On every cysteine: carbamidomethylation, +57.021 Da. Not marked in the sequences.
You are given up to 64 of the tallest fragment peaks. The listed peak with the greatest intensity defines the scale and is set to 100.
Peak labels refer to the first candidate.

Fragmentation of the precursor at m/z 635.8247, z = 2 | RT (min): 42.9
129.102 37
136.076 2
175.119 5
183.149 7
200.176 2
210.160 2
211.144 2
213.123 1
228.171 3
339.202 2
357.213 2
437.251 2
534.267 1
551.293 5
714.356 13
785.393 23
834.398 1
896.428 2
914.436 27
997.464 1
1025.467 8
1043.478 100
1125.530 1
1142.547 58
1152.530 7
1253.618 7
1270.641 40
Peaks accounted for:
imm. Y: 136.076
y1: 175.119
a2: 200.176
b2-H2O: 210.160
b2-NH3: 211.144
b2: 228.171
b3-H2O: 339.202
b3: 357.213
y3: 437.251
y4-NH3: 534.267
y4: 551.293
y5: 714.356
y6: 785.393
b7: 834.398
y7-H2O: 896.428
y7: 914.436
b8: 997.464
y8-H2O: 1025.467
y8: 1043.478
y9-NH3: 1125.530
y9: 1142.547
parent: 1270.641
Top candidate: KVEEAYNYVR
Confidence: very strong
Modified residues: none
Formula: C57H87N15O18
Theoretical neutral mass: 1269.6354 Da
Mass error: -0.4 ppm
Intensity explained: 84%
Bonds covered: 9 of 9
Neutral mass: 1269.635 Da
Order taken from the database: none

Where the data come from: The enzyme used for digestion was trypsin. Acquisition instrument: Orbitrap Exploris 480.